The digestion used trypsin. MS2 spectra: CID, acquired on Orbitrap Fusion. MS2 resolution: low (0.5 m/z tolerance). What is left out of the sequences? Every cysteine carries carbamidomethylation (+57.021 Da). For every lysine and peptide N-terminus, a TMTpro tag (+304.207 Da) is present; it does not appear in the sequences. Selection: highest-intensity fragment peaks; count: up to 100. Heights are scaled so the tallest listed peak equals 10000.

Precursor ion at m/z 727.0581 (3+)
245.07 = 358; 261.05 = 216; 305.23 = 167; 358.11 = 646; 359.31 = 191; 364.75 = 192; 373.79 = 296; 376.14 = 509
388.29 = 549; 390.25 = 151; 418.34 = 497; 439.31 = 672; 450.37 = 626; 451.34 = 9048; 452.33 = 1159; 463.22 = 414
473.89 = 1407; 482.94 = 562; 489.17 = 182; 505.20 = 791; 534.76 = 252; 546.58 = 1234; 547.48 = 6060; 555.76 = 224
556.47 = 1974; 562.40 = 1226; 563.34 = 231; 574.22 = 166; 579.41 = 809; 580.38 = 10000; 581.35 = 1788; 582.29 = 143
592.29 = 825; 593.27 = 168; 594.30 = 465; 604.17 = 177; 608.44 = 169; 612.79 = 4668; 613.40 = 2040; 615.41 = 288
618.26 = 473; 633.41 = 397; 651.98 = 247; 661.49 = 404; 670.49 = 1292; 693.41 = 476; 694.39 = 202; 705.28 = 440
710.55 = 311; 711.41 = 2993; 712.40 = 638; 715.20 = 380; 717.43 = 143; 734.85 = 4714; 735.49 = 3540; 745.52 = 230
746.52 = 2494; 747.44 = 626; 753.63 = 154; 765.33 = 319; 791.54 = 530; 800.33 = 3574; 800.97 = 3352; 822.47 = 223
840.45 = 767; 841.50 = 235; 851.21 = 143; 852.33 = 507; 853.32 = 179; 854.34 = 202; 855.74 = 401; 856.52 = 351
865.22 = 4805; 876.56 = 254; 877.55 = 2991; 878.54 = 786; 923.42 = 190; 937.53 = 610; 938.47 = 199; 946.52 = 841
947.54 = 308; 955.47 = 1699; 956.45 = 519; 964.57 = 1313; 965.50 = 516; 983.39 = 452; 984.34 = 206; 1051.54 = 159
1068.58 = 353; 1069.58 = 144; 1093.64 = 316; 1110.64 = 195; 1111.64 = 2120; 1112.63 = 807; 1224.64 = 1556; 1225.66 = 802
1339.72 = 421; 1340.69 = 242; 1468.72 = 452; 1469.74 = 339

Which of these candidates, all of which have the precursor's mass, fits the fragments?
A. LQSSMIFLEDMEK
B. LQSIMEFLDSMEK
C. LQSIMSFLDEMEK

C, LQSIMSFLDEMEK. Matched b and y fragment ions: 15 for A, 11 for B and 20 for C.

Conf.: firm
Fragment annotation: b1 418.34, y1 451.34, y1 13C 452.33, b6-H2O++ 473.89, b6++ 482.94, y6++ 534.76, b7-H2O++ 547.48, b7++ 556.47, y2-H2O 562.40, y2 580.38, y2 13C 581.35, b8++ 612.79, b3-H2O 615.41, b3 633.41, y8++ 651.98, b9++ 670.49, y3-H2O 693.41, y3 711.41, y3 13C 712.40, b10++ 734.85, b4 746.52, b4 13C 747.44, b11++ 800.33, y4-H2O 822.47, y4 840.45, y4 13C 841.50, b12++ 865.22, b5 877.55, b5 13C 878.54, y5-H2O 937.53, y5-H2O 13C 938.47, b6-H2O 946.52, y5 955.47, y5 13C 956.45, b6 964.57, b6 13C 965.50, y6 1068.58, y6 13C 1069.58, b7-H2O 1093.64, b7 1111.64, b7 13C 1112.63, b8 1224.64, b8 13C 1225.66, b9 1339.72, b9 13C 1340.69, b10 1468.72, b10 13C 1469.74